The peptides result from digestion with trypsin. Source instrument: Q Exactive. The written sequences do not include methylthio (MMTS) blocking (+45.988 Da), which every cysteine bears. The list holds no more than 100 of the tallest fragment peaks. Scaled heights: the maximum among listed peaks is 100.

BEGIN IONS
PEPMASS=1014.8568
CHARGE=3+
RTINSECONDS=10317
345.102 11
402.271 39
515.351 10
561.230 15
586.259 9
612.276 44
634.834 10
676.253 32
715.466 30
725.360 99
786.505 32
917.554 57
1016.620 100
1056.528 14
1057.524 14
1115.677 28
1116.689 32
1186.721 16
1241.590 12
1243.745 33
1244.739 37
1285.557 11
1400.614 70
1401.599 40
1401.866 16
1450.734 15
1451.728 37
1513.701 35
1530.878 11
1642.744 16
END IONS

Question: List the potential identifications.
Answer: {"YRYELPSFNDDIQGTGAVVMASLIAALK": "almost certain, 99%"}

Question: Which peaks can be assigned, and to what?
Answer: 345.102: internal NDD; 402.271: y4; 515.351: y5; 561.230: internal PSFND; 612.276: b4; 676.253: internal PSFNDD; 715.466: y7; 725.360: b5; 786.505: y8; 917.554: y9; 1016.620: y10; 1056.528: b8; 1057.524: b8 M+1; 1115.677: y11; 1116.689: y11 M+1; 1186.721: y12; 1243.745: y13; 1244.739: y13 M+1; 1400.614: b11; 1513.701: b12

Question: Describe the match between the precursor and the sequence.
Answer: The computed m/z is 1014.8583; the error is therefore -1.5 ppm.

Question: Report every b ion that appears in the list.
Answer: b4, b5, b8, b11 and b12.

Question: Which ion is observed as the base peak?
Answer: m/z 1016.620 is labelled y10, which refers to the last 10 residues (VMASLIAALK), charge 1+.